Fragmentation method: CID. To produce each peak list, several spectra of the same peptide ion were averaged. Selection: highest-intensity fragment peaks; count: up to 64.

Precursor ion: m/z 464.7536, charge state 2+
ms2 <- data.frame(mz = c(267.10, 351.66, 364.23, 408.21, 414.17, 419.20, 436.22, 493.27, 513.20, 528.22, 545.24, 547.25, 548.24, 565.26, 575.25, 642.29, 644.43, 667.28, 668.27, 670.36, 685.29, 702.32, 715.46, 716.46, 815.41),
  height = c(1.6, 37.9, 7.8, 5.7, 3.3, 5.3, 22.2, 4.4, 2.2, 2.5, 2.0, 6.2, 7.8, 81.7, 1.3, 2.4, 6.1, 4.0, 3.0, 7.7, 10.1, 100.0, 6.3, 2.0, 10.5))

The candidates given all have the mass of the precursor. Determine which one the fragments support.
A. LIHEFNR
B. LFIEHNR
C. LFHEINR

A. Matched b and y ions by option: 8 for A, 2 for B and 2 for C.

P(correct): 99%
Labelled peaks:
internal HE	267.10
y5++	351.66
b3	364.23
y6++	408.21
internal HEF	414.17
y3-NH3	419.20
y3	436.22
b4	493.27
internal HEFN	528.22
y4-H2O	547.25
y4-NH3	548.24
y4	565.26
y5-NH3	685.29
y5	702.32
y6	815.41